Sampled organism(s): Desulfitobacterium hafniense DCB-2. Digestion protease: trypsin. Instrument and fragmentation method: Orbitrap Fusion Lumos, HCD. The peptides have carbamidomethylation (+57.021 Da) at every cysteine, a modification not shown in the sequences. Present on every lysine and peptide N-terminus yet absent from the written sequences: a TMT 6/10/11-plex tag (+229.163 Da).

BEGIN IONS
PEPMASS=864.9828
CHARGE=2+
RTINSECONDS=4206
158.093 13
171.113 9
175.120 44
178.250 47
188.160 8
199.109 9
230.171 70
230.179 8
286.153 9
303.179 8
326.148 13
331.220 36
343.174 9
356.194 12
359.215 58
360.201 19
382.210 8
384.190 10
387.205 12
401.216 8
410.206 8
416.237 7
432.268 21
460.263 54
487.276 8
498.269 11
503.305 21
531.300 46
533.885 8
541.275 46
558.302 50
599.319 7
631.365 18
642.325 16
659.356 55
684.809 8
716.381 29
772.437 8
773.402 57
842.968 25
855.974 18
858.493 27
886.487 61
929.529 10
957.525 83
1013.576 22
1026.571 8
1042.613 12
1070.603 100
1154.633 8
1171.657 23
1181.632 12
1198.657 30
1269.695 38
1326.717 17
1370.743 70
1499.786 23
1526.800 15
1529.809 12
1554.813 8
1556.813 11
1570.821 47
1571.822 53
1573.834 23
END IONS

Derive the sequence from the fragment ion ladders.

Precursor at m/z 864.9828 and 2+, hence neutral mass 1727.951 Da.

y series, reading in from the C-terminus, initial value water plus a proton (19.018):
y1 175.120: +156.102 = R
y2 303.179: +128.059 = Q
y3 360.201: +57.022 = G
y5 558.302: +198.101 = a gap that may be P + T (this step gives no order)
y7 772.437: +214.135 = a gap that may be L/I + T (this step gives no order)
y 1013.576: +241.139 = a gap that may be L/I + Q (this step gives no order)
y 1198.657: +185.081 = a gap that may be A + N, or G + Q (this step gives no order)
y 1269.695: +71.038 = A
y 1370.743: +101.048 = T
Difference between MH+ and the last y ion: 358.22 = E with the terminal +229.16

b ladder from the N-terminus, baseline proton = 1.007:
b1 359.215: +358.208 = E with the terminal +229.16
b2 460.263: +101.048 = T
b3 531.300: +71.037 = A
b4 659.356: +128.056 = Q
b5 716.381: +57.025 = G
b6 773.402: +57.021 = G
b7 886.487: +113.085 = L/I
b8 957.525: +71.038 = A
b9 1070.603: +113.078 = L/I
b10 1171.657: +101.054 = T

Sequence with mass gaps: ETAQGGLALT(198.101 Da)GQR. Each L may be isoleucine.

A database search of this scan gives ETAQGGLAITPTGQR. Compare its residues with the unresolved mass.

198.101 Da is PT, whose residues add up to 198.100.
Whole peptide: calculated 1727.937 Da, measured 1727.951.

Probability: 0.99
Interpreted peaks: [(175.120, "y(1)"), (303.179, "y(2)"), (360.201, "y(3)"), (558.302, "y(5)"), (772.437, "y(7)"), (1013.576, "y(10)"), (1198.657, "y(12)"), (1269.695, "y(13)"), (1370.743, "y(14)"), (359.215, "b(1)"), (460.263, "b(2)"), (531.300, "b(3)"), (659.356, "b(4)"), (716.381, "b(5)"), (773.402, "b(6)"), (886.487, "b(7)"), (957.525, "b(8)"), (1070.603, "b(9)"), (1171.657, "b(10)"), (158.093, "y(1)-NH3"), (286.153, "y(2)-NH3"), (343.174, "y(3)-NH3"), (541.275, "y(5)-NH3"), (1181.632, "y(12)-NH3"), (1154.633, "b(10)-NH3"), (331.220, "a(1)"), (432.268, "a(2)"), (503.305, "a(3)"), (631.365, "a(4)"), (858.493, "a(7)"), (929.529, "a(8)"), (1042.613, "a(9)"), (855.974, "prec-H2O 2+"), (171.113, "int(GL)"), (199.109, "int(TP)"), (356.194, "int(QGGL)"), (384.190, "int(PTGQ)"), (230.171, "intact tag")]